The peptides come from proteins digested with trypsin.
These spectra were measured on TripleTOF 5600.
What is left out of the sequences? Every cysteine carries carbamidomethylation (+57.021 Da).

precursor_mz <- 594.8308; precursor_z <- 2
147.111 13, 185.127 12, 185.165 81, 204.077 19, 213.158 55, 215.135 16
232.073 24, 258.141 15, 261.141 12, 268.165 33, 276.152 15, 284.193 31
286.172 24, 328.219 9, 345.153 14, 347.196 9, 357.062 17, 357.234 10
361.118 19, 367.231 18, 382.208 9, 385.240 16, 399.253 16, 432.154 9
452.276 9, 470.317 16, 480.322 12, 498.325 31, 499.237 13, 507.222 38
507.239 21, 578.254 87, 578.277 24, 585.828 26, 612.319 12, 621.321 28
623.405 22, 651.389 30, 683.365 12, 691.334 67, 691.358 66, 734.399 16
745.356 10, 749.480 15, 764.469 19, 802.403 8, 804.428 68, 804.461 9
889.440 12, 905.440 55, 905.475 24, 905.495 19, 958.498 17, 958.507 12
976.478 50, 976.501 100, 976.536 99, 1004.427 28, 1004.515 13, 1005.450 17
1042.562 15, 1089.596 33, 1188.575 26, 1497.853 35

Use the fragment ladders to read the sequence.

The precursor ion (m/z 594.8308, charge 2+) has a neutral mass of 1187.647 Da.

y ions: C-terminus first, starting mass water plus a proton (19.018):
y1 147.111: +128.093 = K
y2 276.152: +129.041 = E
y3 347.196: +71.044 = A
y4 507.222: +160.026 = C(+57.02)
y5 578.254: +71.032 = A
y6 691.334: +113.080 = L/I
y7 804.428: +113.094 = L/I
y8 905.475: +101.047 = T
y9 976.501: +71.026 = A
y10 1089.596: +113.095 = L/I
Spacing between the final y ion and MH+: 99.06 = V

b ladder as read from the N-terminus, with a proton (1.007) as the base:
b2 213.158: +212.151 = possibly L/I + V
b3 284.193: +71.035 = A
b4 385.240: +101.047 = T
b5 498.325: +113.085 = L/I
b 1042.562: +544.237 = residues left unassigned
From the last b ion up to MH+ less water: 128.08 = K

Matched peptide: VLATLLACAEK. Calculated mass: 1187.658 Da. These steps cannot tell L from I.

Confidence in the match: 90%
Marked peaks: y9 = 976.50, y5 = 578.25, a2 = 185.17, y7 = 804.43, y6 = 691.33, b2 = 213.16, y4 = 507.22, LAT-H2O internal = 268.17, y10 = 1089.60, b5 = 498.33, b3 = 284.19, p-H2O^2 = 585.83, y8 = 905.48, AC internal = 232.07, LAT internal = 286.17, AC-CO internal = 204.08, CAE internal = 361.12, b4-H2O = 367.23, TL internal = 215.14, b4 = 385.24, LATL internal = 399.25, b10 = 1042.56, y2-H2O = 258.14, y2 = 276.15, LAC internal = 345.15, y1 = 147.11, LA internal = 185.13, b5-H2O = 480.32, y9-H2O = 958.51, TLL internal = 328.22, y3 = 347.20, ACAE internal = 432.15